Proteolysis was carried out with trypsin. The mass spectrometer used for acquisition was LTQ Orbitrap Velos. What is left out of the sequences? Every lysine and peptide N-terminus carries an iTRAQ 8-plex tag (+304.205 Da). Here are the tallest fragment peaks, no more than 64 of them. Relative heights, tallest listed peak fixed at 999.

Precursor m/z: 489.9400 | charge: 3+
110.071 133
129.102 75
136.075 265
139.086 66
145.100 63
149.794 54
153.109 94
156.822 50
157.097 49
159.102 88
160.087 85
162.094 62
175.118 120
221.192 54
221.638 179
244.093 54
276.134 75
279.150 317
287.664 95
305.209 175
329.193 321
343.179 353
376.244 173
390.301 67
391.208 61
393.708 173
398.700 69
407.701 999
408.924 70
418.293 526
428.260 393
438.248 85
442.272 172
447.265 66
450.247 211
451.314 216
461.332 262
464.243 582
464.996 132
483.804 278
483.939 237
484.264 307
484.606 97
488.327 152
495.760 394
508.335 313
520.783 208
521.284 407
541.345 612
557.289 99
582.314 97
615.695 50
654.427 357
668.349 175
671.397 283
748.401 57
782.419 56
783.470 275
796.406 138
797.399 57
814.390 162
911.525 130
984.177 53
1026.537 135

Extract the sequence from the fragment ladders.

Taking the precursor at m/z 489.9400 with its charge of 3+, we get a neutral mass of 1466.798 Da.

y ions: C-terminus first, starting mass water plus a proton (19.018):
y1 175.118: +156.100 = R
y3 329.193: +154.075 = possibly G + P (order not shown)
y4 428.260: +99.067 = V
y5 541.345: +113.085 = L/I
y6 654.427: +113.082 = L/I
y7 783.470: +129.043 = E
y8 911.525: +128.055 = Q
y9 1026.537: +115.012 = D
Intact peptide (MH+) less the final y ion: 441.27 = H with the terminal +304.21

For the b series, read from the N-terminus and start from a proton (1.007):
b1 442.272: +441.265 = H with the terminal +304.21
b2 557.289: +115.017 = D
b4 814.390: +257.101 = possibly A + W, or E + Q (order not shown)

Putting the steps together: HDQELLV<gap 154.075>R. This is not a full sequence. Any L could be I.

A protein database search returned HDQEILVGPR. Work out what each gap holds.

GP weighs 154.074, for the gap of 154.075.
Its calculated mass is 1466.815 Da, and the precursor gives 1466.798.

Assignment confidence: highly likely
Fragment annotation: 175.118 y1+ | 329.193 y3+ | 428.260 y4+ | 541.345 y5+ | 654.427 y6+ | 783.470 y7+ | 911.525 y8+ | 1026.537 y9+ | 442.272 b1+ | 221.638 b1++ | 557.289 b2+ | 279.150 b2++ | 343.179 b3++ | 814.390 b4+ | 407.701 b4++ | 464.243 b5++ | 520.783 b6++ | 447.265 y8-H2O++ | 398.700 b4-H2O++ | 483.939 p-H2O+++ | 484.264 p-NH3+++ | 129.102 internal-VG-CO | 157.097 internal-VG | 244.093 internal-DQ | 110.071 immonium H | 305.209 whole tag